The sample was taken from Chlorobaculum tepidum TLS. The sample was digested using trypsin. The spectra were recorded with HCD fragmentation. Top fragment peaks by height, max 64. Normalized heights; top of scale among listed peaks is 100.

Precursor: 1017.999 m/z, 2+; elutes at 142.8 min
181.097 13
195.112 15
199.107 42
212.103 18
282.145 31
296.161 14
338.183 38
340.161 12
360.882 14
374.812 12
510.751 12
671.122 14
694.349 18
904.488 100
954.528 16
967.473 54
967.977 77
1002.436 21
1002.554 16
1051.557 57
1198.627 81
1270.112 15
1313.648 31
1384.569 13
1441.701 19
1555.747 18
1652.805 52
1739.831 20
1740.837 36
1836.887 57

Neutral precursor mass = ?
That works out to 2033.983 Da: (m/z − 1.00728) × 2.

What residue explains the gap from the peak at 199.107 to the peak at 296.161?
A gap of 97.054 fits proline (P), residue mass 97.053.

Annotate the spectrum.
- 338.183: y2 +YR
- 694.349: y5 +QVE
- 904.488: y7 +PL
- 1051.557: y8 +F
- 1198.627: y9 +F
- 1313.648: y10 +D
- 1441.701: y11 +Q
- 1555.747: y12 +N
- 1652.805: y13 +P
- 1739.831: y14 +S
- 1836.887: y15 +P
- 967.473: y16^2 +P
- 199.107: b2 +TP
- 296.161: b3 +P
- 181.097: b2-H2O
- 195.112: int. PP
- 212.103: int. PN
- 282.145: int. PPS
- 340.161: int. PNQ
- 967.977: y16^2 13C
- 1740.837: y14 13C

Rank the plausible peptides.
TPPSPNQDFFPLQVEYR (confidence 99%)

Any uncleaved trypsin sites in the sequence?
No missed sites.